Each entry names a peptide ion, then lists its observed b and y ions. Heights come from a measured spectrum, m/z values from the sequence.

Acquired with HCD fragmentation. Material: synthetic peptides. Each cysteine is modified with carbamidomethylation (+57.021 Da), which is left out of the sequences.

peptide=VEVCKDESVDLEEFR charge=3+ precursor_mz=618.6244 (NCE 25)
175.119,4.0 y1 / 229.118,66.0 b2 / 322.187,10.0 y2 / 328.187,7.0 b3 / 347.182,8.0 y5^2+ /
404.695,6.0 y6^2+ / 430.695,3.0 b7^2+ / 451.230,20.0 y3 / 454.230,4.0 y7^2+ / 474.211,9.0 b8^2+ /
488.217,3.0 b4 / 523.745,3.0 b9^2+ / 562.267,2.0 y9^2+ / 580.273,52.0 y4 / 581.258,31.0 b10^2+ /
637.800,4.0 b11^2+ / 683.828,9.0 y11^2+ / 693.357,29.0 y5 / 702.322,1.0 b12^2+ / 731.339,2.0 b6 /
763.843,31.0 y12^2+ / 808.384,74.0 y6 / 813.377,100.0 y13^2+ / 860.382,6.0 b7 / 877.899,29.0 y14^2+ /
907.452,8.0 y7 / 947.414,22.0 b8 / 994.484,6.0 y8 / 1046.482,7.0 b9 / 1123.527,2.0 y9 /
1161.509,13.0 b10 / 1238.554,3.0 y10 / 1366.649,1.0 y11

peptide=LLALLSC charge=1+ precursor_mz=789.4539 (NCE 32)
179.048,13.0 y1 / 227.175,30.0 b2 / 266.081,29.0 y2 / 298.213,100.0 b3 / 379.165,10.0 y3 /
411.297,39.0 b4 / 492.249,3.0 y4 / 524.381,4.0 b5 / 563.286,1.0 y5 / 611.413,1.0 b6

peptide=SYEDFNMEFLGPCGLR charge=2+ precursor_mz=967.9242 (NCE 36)
175.119,24.0 y1 / 251.103,27.0 b2 / 345.224,18.0 y3 / 380.145,8.0 b3 / 495.172,12.0 b4 /
602.308,26.0 y5 / 659.329,100.0 y6 / 772.413,37.0 y7 / 919.482,57.0 y8 / 1048.524,42.0 y9 /
1179.565,33.0 y10 / 1293.608,27.0 y11 / 1440.676,8.0 y12 / 1555.703,5.0 y13

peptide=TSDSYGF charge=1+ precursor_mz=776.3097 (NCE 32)
166.086,23.0 y1 / 189.087,59.0 b2 / 223.108,100.0 y2 / 304.114,73.0 b3 / 386.171,25.0 y3 /
391.146,75.0 b4 / 554.209,8.0 b5

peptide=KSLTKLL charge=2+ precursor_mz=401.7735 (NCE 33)
132.102,100.0 y1 / 216.134,25.0 b2 / 245.186,41.7 y2 / 329.218,16.7 b3 / 336.226,25.0 b6^2+ /
373.281,66.7 y3 / 430.266,66.7 b4 / 474.329,58.3 y4 / 558.361,100.0 b5 / 587.413,16.7 y5 /
671.445,25.0 b6 / 674.445,66.7 y6

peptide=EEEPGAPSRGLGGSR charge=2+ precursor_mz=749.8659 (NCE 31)
175.119,6.0 y1 / 259.092,6.0 b2 / 376.194,2.0 y4 / 388.135,3.0 b3 / 443.746,4.0 y9^2+ /
479.265,3.0 y10^2+ / 546.299,5.0 y6 / 556.302,100.0 y12^2+ / 613.246,3.0 b6 / 620.823,39.0 y13^2+ /
685.345,25.0 y14^2+ / 886.485,2.0 y9 / 953.432,2.0 b9 / 1111.597,1.0 y12 / 1324.613,3.0 b14

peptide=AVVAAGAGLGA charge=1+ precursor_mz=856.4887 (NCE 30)
147.076,10.0 y2 / 171.113,42.2 b2 / 260.160,11.1 y3 / 270.181,82.2 b3 / 317.182,20.0 y4 /
341.218,83.3 b4 / 412.255,48.9 b5 / 445.241,15.6 y6 / 469.277,86.7 b6 / 516.278,27.8 y7 /
540.314,68.9 b7 / 597.336,100.0 b8 / 767.441,15.6 b10

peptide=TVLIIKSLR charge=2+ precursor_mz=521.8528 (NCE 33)
175.119,15.0 y1 / 201.123,69.0 b2 / 288.203,4.0 y2 / 308.711,6.0 y5^2+ / 314.207,40.0 b3 /
365.253,11.0 y6^2+ / 375.235,17.0 y3 / 421.795,62.0 y7^2+ / 427.292,9.0 b4 / 471.329,7.0 y8^2+ /
503.330,42.0 y4 / 616.414,87.0 y5 / 729.498,66.0 y6 / 842.582,100.0 y7

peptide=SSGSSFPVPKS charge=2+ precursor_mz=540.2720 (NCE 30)
106.050,4.0 y1 / 175.071,24.0 b2 / 232.093,4.0 b3 / 234.145,8.0 y2 / 319.125,4.0 b4 /
331.198,100.0 y3 / 406.157,1.0 b5 / 430.266,4.0 y4 / 487.751,2.0 b10^2+ / 527.319,35.0 y5 /
553.225,4.0 b6 / 650.278,1.0 b7 / 674.387,10.0 y6 / 749.346,5.0 b8 / 761.419,13.0 y7 /
848.451,8.0 y8 / 905.473,35.0 y9 / 992.505,2.0 y10

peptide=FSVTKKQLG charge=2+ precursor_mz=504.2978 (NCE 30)
189.123,2.0 y2 / 235.108,42.0 b2 / 317.182,3.0 y3 / 337.713,19.0 y6^2+ / 387.248,70.0 y7^2+ /
430.764,100.0 y8^2+ / 435.224,6.0 b4 / 445.277,20.0 y4 / 466.782,5.0 b8^2+ / 573.372,28.0 y5 /
674.420,75.0 y6 / 691.414,2.0 b6 / 773.488,35.0 y7 / 860.520,20.0 y8

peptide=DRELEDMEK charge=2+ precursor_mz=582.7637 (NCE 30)
147.113,48.7 y1 / 272.135,5.4 b2 / 276.155,16.2 y2 / 379.669,2.7 b6^2+ / 401.178,2.7 b3 /
407.196,32.4 y3 / 514.262,5.4 b4 / 522.223,10.8 y4 / 525.250,56.7 y8^2+ / 643.305,24.3 b5 /
651.265,5.4 y5 / 758.332,100.0 b6 / 764.349,5.4 y6 / 889.372,43.2 b7 / 893.392,5.4 y7 /
1018.415,59.5 b8

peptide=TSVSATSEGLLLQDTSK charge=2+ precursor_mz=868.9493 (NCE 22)
147.113,5.9 y1 / 189.087,5.9 b2 / 234.145,17.7 y2 / 288.155,11.8 b3 / 335.193,17.7 y3 /
375.187,17.7 b4 / 446.225,17.7 b5 / 450.219,58.8 y4 / 547.272,17.7 b6 / 578.278,76.5 y5 /
691.362,94.1 y6 / 725.375,17.7 y14^2+ / 763.347,23.5 b8 / 774.909,29.4 y15^2+ / 804.446,70.6 y7 /
820.368,11.8 b9 / 917.530,17.7 y8 / 933.452,23.5 b10 / 974.552,100.0 y9 / 1046.536,29.4 b11 /
1103.594,41.2 y10 / 1159.620,23.5 b12 / 1190.626,76.5 y11 / 1287.679,11.8 b13 / 1291.674,82.4 y12 /
1362.711,23.5 y13 / 1449.743,35.3 y14